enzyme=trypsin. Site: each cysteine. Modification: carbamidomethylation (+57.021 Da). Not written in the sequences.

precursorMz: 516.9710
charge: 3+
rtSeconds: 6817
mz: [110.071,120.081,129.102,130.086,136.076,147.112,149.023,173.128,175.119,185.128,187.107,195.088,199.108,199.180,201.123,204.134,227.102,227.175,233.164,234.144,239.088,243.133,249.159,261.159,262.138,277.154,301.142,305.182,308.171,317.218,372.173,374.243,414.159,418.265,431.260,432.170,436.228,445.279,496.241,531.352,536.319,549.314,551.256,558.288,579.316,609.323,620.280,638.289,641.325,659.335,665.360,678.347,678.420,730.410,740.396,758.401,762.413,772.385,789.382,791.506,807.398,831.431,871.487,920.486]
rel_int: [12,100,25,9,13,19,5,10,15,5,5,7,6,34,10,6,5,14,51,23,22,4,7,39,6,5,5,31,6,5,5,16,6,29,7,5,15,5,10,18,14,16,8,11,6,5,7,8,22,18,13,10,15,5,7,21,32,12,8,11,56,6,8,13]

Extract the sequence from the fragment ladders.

The precursor's neutral mass is 1547.891 Da, given m/z 516.9710 and charge 3+.

y-ion series, C-terminus onward, starting at 19.018 (water plus a proton):
y1 147.112: +128.094 = K
y2 234.144: +87.032 = S
y3 305.182: +71.038 = A
y4 418.265: +113.083 = L/I
y5 531.352: +113.087 = L/I
y6 678.420: +147.068 = F
y7 791.506: +113.086 = L/I
Last y ion to MH+: 757.39 = residues left unassigned

b-ion series, N-terminus onward, starting at 1.007 (a proton):
b(n) 558.288: +557.281 = residues left unassigned
b(n) 659.335: +101.047 = T
b(n) 758.401: +99.066 = V
b(n) 871.487: +113.086 = L/I

What the steps support is [557.281 Da]TVLFLLASK; they leave the rest open. L stands for leucine or isoleucine, which have the same mass.

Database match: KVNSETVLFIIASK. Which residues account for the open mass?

The gap of 557.281 is KVNSE, calculated 557.281.
Calculated mass 1547.892 Da; observed 1547.891 Da.

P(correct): 99%
Assignments:
- F immonium, 120.081
- y1-H2O, 129.102
- y1-NH3, 130.086
- y1, 147.112
- y4-NH3++, 201.123
- y2, 234.144
- y3, 305.182
- int(LFI), 374.243
- y4, 418.265
- int(NSET), 432.170
- int(FIIA), 445.279
- y5, 531.352
- b5, 558.288
- b6-H2O, 641.325
- b6, 659.335
- y6, 678.420
- a7, 730.410
- b7-H2O, 740.396
- b7, 758.401
- y7, 791.506
- b8, 871.487
Further peaks fit a co-eluting peptide: HGLQDSFPETFLR (3+), giving y1 175.119, b2 195.088, b3 308.171, b4 436.228, y4 536.319, b5 551.256, b6 638.289, y5 665.360, y6 762.413